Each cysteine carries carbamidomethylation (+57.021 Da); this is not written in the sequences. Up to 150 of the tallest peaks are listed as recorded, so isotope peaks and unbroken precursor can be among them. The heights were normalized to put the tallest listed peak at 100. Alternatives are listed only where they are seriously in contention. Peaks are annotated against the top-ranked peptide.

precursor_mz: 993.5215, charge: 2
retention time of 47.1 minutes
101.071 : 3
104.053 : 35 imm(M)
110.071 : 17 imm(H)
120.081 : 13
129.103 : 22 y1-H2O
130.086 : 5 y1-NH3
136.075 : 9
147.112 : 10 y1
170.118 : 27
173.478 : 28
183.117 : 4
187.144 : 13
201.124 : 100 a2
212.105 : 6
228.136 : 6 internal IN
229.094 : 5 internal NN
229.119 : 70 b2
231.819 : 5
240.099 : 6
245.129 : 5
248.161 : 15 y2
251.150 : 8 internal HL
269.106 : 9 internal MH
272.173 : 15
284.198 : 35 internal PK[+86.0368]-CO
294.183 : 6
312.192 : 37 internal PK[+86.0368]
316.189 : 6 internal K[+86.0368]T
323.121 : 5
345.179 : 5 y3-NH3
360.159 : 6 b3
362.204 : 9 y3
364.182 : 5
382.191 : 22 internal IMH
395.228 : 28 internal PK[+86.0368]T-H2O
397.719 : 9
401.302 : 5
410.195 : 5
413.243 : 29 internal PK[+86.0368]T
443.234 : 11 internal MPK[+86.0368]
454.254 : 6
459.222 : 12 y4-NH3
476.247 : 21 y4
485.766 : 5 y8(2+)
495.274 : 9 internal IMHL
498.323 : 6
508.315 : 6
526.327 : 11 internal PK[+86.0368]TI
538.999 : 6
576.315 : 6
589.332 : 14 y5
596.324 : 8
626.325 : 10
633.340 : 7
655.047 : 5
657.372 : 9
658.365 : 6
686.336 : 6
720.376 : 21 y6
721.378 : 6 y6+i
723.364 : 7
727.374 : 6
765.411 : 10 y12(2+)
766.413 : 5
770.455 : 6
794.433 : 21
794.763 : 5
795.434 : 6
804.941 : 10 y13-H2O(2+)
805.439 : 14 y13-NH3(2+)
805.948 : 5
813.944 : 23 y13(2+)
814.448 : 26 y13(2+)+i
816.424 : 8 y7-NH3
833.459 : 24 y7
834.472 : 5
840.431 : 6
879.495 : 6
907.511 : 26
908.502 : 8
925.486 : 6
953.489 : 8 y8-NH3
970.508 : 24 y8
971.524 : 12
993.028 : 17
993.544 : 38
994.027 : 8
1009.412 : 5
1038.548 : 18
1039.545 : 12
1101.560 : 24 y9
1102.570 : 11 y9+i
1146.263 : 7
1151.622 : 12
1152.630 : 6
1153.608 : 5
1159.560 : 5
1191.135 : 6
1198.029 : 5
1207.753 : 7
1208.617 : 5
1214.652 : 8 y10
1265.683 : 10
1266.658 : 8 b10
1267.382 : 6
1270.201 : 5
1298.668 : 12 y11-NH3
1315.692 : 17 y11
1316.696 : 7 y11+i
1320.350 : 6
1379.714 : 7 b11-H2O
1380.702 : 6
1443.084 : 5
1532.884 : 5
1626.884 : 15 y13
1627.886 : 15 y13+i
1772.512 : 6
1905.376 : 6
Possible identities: {"DLMPK[+86.0368]TIMHLMINNTK": 0.90}
Modified residues: hydroxyisobutyrylation on K5
Chemical formula: C86H148N22O25S3
Share of listed intensity explained: 59%
Bonds covered: 14 of 15
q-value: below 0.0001
Stretches of unproven order: D1-L2

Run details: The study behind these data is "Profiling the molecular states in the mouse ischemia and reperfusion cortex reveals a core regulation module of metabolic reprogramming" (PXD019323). This one is from Mus musculus. enzyme=trypsin. Data were collected with HCD fragmentation on Q Exactive Plus.